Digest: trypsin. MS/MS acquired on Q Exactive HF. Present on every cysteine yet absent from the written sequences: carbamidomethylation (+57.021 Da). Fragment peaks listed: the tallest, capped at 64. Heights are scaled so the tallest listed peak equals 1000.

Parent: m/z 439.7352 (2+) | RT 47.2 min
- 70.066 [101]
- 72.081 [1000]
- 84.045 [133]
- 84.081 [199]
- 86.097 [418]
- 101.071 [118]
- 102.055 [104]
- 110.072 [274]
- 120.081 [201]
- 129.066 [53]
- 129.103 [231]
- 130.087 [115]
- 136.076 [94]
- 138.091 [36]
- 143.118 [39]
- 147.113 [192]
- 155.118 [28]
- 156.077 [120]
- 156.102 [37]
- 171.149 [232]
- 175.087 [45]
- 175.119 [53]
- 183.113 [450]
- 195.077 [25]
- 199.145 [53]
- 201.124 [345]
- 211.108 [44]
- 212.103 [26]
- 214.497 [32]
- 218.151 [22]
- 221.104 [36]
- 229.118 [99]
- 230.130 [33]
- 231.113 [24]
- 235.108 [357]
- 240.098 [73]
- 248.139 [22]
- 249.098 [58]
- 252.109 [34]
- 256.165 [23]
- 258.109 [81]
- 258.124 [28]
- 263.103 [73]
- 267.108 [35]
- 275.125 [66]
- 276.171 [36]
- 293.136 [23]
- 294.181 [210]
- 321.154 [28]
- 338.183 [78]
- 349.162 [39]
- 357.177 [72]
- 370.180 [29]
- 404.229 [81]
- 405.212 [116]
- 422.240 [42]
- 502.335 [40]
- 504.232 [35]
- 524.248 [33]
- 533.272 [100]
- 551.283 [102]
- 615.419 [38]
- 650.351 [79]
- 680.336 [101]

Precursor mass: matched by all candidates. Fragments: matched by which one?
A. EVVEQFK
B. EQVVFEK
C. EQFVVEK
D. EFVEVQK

Answer A: EVVEQFK.

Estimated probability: 0.99
Peak labels: 72.081 (imm(V)); 84.045 (imm(E-18)); 84.081 (imm(K-17)); 101.071 (imm(Q)); 102.055 (a1); 120.081 (imm(F)); 129.103 (y1-18); 130.087 (y1-17); 147.113 (y1); 201.124 (a2); 211.108 (b2-18); 229.118 (b2); 276.171 (y2-18); 294.181 (y2); 357.177 (int VEQ); 404.229 (y3-18); 405.212 (y3-17); 422.240 (y3); 533.272 (y4-18); 551.283 (y4); 650.351 (y5)